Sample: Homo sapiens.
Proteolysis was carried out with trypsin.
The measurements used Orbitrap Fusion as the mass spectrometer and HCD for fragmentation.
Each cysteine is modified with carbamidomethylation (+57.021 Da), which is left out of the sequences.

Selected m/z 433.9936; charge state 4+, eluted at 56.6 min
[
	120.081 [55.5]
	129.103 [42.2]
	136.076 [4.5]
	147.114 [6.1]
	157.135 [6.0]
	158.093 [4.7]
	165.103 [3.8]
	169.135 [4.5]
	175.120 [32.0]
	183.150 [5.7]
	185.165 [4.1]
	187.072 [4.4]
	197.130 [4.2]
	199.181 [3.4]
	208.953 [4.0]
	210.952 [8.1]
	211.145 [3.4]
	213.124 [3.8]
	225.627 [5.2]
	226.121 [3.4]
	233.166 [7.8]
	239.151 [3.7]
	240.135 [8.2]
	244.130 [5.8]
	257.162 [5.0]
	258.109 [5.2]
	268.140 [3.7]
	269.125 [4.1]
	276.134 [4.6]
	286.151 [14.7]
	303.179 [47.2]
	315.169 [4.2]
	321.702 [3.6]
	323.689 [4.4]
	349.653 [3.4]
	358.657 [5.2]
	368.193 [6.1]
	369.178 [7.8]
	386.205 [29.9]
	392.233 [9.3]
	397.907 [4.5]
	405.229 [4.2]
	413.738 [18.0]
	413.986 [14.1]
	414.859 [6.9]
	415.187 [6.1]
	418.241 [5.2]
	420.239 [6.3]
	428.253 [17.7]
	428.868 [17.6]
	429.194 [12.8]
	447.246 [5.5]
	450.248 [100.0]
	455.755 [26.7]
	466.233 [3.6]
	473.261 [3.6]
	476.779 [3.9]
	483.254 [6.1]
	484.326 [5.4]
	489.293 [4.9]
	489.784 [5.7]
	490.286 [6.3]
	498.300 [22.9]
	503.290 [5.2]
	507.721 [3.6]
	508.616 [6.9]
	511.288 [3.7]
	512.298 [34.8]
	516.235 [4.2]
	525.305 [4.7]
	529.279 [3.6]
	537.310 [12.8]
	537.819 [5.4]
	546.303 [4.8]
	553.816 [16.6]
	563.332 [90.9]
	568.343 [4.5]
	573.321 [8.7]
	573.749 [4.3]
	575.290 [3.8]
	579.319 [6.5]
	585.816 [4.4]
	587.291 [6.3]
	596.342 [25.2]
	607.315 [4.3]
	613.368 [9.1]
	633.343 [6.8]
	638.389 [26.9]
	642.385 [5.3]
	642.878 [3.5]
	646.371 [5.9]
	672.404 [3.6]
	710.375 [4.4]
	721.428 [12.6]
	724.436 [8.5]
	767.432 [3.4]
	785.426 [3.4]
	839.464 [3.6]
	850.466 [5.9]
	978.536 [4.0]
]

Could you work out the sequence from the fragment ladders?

Given a precursor m/z of 433.9936 and a charge of 4+, the neutral mass equals 1731.945 Da.

In the y series, reading runs from the C-terminus and begins at water plus a proton (19.018):
y1 175.120: +156.102 = R
y2 303.179: +128.059 = Q
y3 450.248: +147.069 = F
y4 563.332: +113.084 = L/I
From the last y ion up to MH+: 1169.62 = a gap that this step does not resolve

b series | from N-terminus | start H+ (1.007):
b2 257.162: +256.155 = a mass that would fit K + Q
b3 386.205: +129.043 = E
b4 483.254: +97.049 = P
b5 596.342: +113.088 = L/I
b6 724.436: +128.094 = K
b7 839.464: +115.028 = D

Between the cleavages of b 839.464 and y 563.332, by the precursor mass: 331.16 = a gap that this step does not resolve

Reading, N- to C-terminus: [gap 256.155]EPLKD[gap 331.16]LFQR (unresolved stretches are given as masses). L stands for leucine or isoleucine, which have the same mass.

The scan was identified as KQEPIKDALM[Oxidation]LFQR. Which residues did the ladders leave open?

KQ weighs 256.154, for the gap of 256.155.
ALM[Oxidation] weighs 331.157, for the gap of 331.16.
Calculated mass 1731.934 Da; observed 1731.945 Da.

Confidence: 99%
Peak assignments: immonium F = 120.081; y1-17 = 158.093; y1 = 175.120; int(PI-28) = 183.150; int(DA) = 187.072; int(PI) = 211.145; y3(2+) = 225.627; b2-18 = 239.151; b2-17 = 240.135; int(KD) = 244.130; b2 = 257.162; int(QE) = 258.109; int(FQ) = 276.134; y2-17 = 286.151; y2 = 303.179; int(KDA) = 315.169; b3-18 = 368.193; b3-17 = 369.178; b3 = 386.205; b7(2+) = 420.239; int(IKDA) = 428.253; b8-17(2+) = 447.246; y3 = 450.248; b8(2+) = 455.755; b4-17 = 466.233; b4 = 483.254; b9-18(2+) = 503.290; b9(2+) = 512.298; int(PIKDA) = 525.305; y4-17 = 546.303; y4 = 563.332; b5-17 = 579.319; b10(2+) = 585.816; b5 = 596.342; int(PIKDAL) = 638.389; y5-64 = 646.371; b6 = 724.436; b7 = 839.464